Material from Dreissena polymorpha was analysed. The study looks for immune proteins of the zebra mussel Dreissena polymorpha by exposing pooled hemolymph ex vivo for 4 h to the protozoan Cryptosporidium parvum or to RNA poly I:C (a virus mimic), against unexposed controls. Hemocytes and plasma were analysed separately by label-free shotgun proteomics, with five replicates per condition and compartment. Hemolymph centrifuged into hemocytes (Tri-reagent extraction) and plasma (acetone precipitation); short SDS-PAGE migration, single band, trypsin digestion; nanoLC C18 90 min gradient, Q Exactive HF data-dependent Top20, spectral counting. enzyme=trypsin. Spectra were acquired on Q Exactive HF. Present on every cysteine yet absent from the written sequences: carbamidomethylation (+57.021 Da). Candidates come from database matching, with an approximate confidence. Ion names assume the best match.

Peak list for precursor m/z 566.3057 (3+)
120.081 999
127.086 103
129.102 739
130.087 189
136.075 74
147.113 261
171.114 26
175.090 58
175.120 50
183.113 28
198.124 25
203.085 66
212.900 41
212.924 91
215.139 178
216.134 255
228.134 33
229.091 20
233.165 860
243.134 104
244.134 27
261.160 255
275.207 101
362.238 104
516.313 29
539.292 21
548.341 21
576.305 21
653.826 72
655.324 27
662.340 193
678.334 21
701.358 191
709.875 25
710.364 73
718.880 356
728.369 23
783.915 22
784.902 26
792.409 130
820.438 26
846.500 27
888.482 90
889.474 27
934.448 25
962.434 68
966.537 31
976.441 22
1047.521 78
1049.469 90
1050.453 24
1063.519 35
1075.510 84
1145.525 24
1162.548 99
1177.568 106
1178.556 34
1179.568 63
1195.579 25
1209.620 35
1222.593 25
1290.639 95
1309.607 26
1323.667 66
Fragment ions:
- y1 +K, 147.113
- y2 +K, 275.207
- y3 +S, 362.238
- y5 +SV, 548.341
- y8 +FRD, 966.537
- y10 +NE, 1209.620
- y11 +N, 1323.667
- y11²⁺, 662.340
- y12²⁺ +I, 718.880
- y13²⁺ +F, 792.409
- b2 +LF, 261.160
- y1-H2O, 129.102
- y1-NH3, 130.087
- y9-H2O²⁺, 539.292
- y11-NH3²⁺, 653.826
- y12-H2O²⁺, 709.875
- y12-NH3²⁺, 710.364
- a2, 233.165
- int(SK-H2O), 198.124
- int(SK), 216.134
- int(IN), 228.134
- int(NN), 229.091
- immonium F, 120.081
ID: LFINNEFRDSVSKK
Confidence: 0.99
Also possible: n/a
PTMs: none | Calculated monoisotopic mass: 1695.8944 Da | Mass error: +0.5 ppm | Explained intensity: 68% | Source protein: aldehyde dehydrogenase (NAD(+)) (DPMN_103504, A0A9D4HA63) | Location: 42-55 | Precursor neutral mass: 1695.895 Da | Order not shown by the fragments: N5-E6, F7-D9, S10-V11